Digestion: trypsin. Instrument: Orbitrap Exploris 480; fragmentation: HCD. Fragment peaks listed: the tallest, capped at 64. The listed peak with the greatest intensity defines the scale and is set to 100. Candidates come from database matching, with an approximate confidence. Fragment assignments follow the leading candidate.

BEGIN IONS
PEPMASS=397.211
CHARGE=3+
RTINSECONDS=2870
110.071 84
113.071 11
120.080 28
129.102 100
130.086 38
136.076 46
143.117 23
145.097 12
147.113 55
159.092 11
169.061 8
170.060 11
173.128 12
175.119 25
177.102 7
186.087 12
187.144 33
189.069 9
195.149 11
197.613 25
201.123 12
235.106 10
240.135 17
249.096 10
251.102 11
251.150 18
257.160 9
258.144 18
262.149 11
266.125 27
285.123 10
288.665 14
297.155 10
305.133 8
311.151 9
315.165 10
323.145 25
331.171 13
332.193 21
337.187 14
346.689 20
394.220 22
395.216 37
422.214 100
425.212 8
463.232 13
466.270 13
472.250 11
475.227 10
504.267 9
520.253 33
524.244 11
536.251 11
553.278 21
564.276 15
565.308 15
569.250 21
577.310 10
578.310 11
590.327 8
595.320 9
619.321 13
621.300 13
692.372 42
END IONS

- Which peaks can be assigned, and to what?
  147.11 -> y1 | 692.37 -> y5 | 346.69 -> y5++ | 395.22 -> y6++ | 129.10 -> y1-H2O | 130.09 -> y1-NH3 | 577.31 -> y4-H2O | 169.06 -> b2-H2O | 136.08 -> imm(Y)

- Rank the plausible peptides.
  EGTIPPEYRK [99%]